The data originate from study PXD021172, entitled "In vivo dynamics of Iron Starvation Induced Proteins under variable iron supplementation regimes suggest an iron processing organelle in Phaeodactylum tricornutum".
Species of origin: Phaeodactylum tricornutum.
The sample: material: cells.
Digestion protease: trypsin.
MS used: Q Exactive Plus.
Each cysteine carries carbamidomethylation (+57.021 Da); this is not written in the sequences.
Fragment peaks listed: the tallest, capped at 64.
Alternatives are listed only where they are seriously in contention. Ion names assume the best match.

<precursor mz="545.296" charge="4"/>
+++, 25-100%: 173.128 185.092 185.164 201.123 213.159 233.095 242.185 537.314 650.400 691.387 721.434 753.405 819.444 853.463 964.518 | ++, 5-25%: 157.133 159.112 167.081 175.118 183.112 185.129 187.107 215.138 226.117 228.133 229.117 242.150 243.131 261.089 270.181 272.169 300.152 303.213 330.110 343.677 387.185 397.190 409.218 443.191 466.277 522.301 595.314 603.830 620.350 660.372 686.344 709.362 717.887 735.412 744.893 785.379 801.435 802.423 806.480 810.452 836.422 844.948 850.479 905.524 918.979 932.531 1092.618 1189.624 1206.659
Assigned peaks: internal-LA-CO 157.133; internal-SL-CO 173.128; internal-SL-H2O 183.112; internal-LA 185.129; a2 185.164; internal-SL 201.123; b2 213.159; internal-IE-CO 215.138; internal-LN 228.133; internal-DL 229.117; internal-EM-CO 233.095; internal-IE 243.131; internal-EM 261.089; y2 303.213; internal-SLAD 387.185; y3 466.277; y4 537.314; y10-NH3^2 595.314; y10^2 603.830; y5 650.400; y11^2 660.372; y12^2 717.887; y6 721.434; y13-NH3^2 744.893; y13^2 753.405; y14-NH3^2 801.435; y15-NH3^2 844.948; y7 850.479; y15^2 853.463; y16^2 918.979; y8 964.518; y9 1092.618; y10-NH3 1189.624; y10 1206.659
Suggested sequence: VIEMSLADLNKNEALAYRK - almost certain
Formula: C95H160N26O30S
Calculated mass: 2177.1514 Da
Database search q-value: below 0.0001
Protein match: Small ribosomal subunit protein eS1 (PHATRDRAFT_17545, B7FPM3)
Position in protein: 65-83
Organism: Phaeodactylum tricornutum
Order not shown by the fragments: V1-I2, S5-L6, R18-K19